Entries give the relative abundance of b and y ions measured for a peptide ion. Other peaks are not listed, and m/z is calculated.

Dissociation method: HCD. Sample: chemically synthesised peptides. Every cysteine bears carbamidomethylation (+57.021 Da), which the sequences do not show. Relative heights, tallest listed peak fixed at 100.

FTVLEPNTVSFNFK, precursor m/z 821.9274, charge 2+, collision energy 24
(147.113, 1) (y1)
(249.123, 8) (b2)
(294.181, 1) (y2)
(348.192, 12) (b3)
(408.224, 2) (y3)
(461.276, 9) (b4)
(527.272, 10) (y9++)
(555.293, 2) (y4)
(590.318, 12) (b5)
(591.793, 2) (y10++)
(642.325, 8) (y5)
(648.335, 1) (y11++)
(687.371, 1) (b6)
(697.869, 4) (y12++)
(741.393, 2) (y6)
(748.393, 1) (y13++)
(842.441, 2) (y7)
(902.462, 1) (b8)
(956.484, 2) (y8)
(1001.530, 1) (b9)
(1053.536, 100) (y9)
(1088.562, 1) (b10)
(1182.579, 26) (y10)
(1295.663, 20) (y11)
(1394.731, 4) (y12)
(1496.742, 1) (b13)

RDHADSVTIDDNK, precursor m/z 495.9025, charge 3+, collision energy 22
(147.113, 4) (y1)
(205.101, 3) (b3++)
(240.619, 10) (b4++)
(261.156, 21) (y2)
(272.135, 1) (b2)
(298.133, 38) (b5++)
(302.650, 4) (y5++)
(341.649, 51) (b6++)
(353.174, 22) (y6++)
(376.183, 9) (y3)
(391.183, 34) (b7++)
(402.709, 5) (y7++)
(409.194, 11) (b3)
(441.707, 37) (b8++)
(480.231, 4) (b4)
(491.210, 33) (y4)
(498.249, 7) (b9++)
(555.762, 11) (b10++)
(595.258, 7) (b5)
(604.294, 41) (y5)
(613.276, 20) (b11++)
(670.297, 4) (b12++)
(682.290, 18) (b6)
(705.341, 100) (y6)
(781.359, 22) (b7)
(804.410, 8) (y7)
(882.406, 5) (b8)
(891.442, 14) (y8)
(1006.469, 7) (y9)
(1077.506, 2) (y10)

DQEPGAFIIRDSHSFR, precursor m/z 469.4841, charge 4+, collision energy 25
(175.119, 2) (y1)
(244.093, 23) (b2)
(317.159, 6) (y5++)
(373.135, 9) (b3)
(409.219, 2) (y3)
(450.242, 2) (y11+++)
(452.723, 2) (y7++)
(469.249, 68) (y12+++)
(501.600, 100) (y13+++)
(509.265, 7) (y8++)
(565.807, 13) (y9++)
(639.341, 15) (y10++)
(674.860, 5) (y11++)
(703.370, 22) (y12++)

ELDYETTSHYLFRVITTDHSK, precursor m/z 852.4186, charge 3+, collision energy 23
(147.113, 16) (y1)
(234.145, 15) (y2)
(243.134, 18) (b2)
(358.161, 19) (b3)
(371.204, 21) (y3)
(953.495, 100) (y16++)
(1018.016, 77) (y17++)
(1093.026, 22) (b18++)
(1099.547, 28) (y18++)
(1157.061, 72) (y19++)

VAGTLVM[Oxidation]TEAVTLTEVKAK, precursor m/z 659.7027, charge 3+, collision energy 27
(147.113, 23) (y1)
(171.113, 60) (b2)
(218.150, 13) (y2)
(228.134, 10) (b3)
(329.182, 9) (b4)
(442.266, 8) (b5)
(445.271, 8) (y8++)
(574.356, 12) (y5)
(645.369, 12) (y12++)
(675.404, 34) (y6)
(718.887, 43) (y13++)
(768.421, 62) (y14++)
(788.488, 16) (y7)
(824.963, 46) (y15++)
(889.535, 51) (y8)
(903.998, 100) (y17++)
(939.516, 55) (y18++)
(988.604, 20) (y9)
(1059.641, 17) (y10)
(1188.683, 13) (y11)
(1289.731, 17) (y12)

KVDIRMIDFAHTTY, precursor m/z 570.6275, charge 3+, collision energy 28
(182.081, 100) (y1)
(228.171, 10) (b2)
(261.121, 4) (y4++)
(283.129, 50) (y2)
(343.198, 31) (b3)
(384.177, 13) (y3)
(486.271, 15) (b8++)
(521.235, 13) (y4)
(595.324, 22) (b10++)
(663.853, 55) (b11++)
(684.342, 57) (y11++)
(714.377, 46) (b12++)
(739.341, 8) (y6)
(741.856, 69) (y12++)
(791.390, 72) (y13++)
(854.368, 6) (y7)
(1189.640, 10) (b10)

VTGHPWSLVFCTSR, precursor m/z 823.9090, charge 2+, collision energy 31
(175.119, 5) (y1)
(201.123, 2) (b2)
(262.151, 1) (y2)
(363.199, 2) (y3)
(395.204, 41) (b4)
(492.257, 2) (b5)
(523.229, 4) (y4)
(626.811, 5) (y10++)
(670.298, 11) (y5)
(678.336, 2) (b6)
(695.340, 3) (y11++)
(723.851, 2) (y12++)
(765.368, 1) (b7)
(769.366, 7) (y6)
(774.375, 4) (y13++)
(878.452, 2) (b8)
(882.450, 7) (y7)
(969.482, 19) (y8)
(977.520, 2) (b9)
(1155.562, 10) (y9)
(1252.614, 100) (y10)
(1446.695, 1) (y12)

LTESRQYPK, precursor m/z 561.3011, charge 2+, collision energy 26
(147.113, 2) (y1)
(215.139, 17) (b2)
(244.166, 72) (y2)
(358.190, 1) (b6++)
(389.714, 16) (y6++)
(407.229, 6) (y3)
(439.722, 7) (b7++)
(454.235, 17) (y7++)
(488.248, 9) (b8++)
(504.759, 35) (y8++)
(587.315, 4) (b5)
(691.389, 3) (y5)
(715.373, 10) (b6)
(778.421, 13) (y6)
(878.437, 100) (b7)
(907.463, 27) (y7)
(1008.511, 11) (y8)

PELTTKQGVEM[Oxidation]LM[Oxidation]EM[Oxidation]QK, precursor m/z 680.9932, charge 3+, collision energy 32
(147.113, 15) (y1)
(227.103, 100) (b2)
(275.171, 8) (y2)
(340.187, 28) (b3)
(422.207, 9) (y3)
(441.234, 10) (b4)
(542.282, 9) (b5)
(542.288, 9) (b10++)
(551.249, 15) (y4)
(672.347, 12) (b12++)
(698.285, 16) (y5)
(811.369, 12) (y6)
(851.396, 13) (y14++)
(907.938, 17) (y15++)
(972.460, 13) (y16++)

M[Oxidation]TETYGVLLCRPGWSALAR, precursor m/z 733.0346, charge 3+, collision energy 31
(175.119, 18) (y1)
(249.090, 36) (b2)
(359.240, 2) (y3)
(378.133, 9) (b3)
(479.181, 10) (b4)
(587.301, 10) (y10++)
(643.843, 12) (y11++)
(700.385, 38) (y12++)
(749.919, 12) (y13++)
(778.430, 72) (y14++)
(857.463, 8) (y8)
(859.962, 68) (y15++)
(910.485, 35) (y16++)
(975.007, 100) (y17++)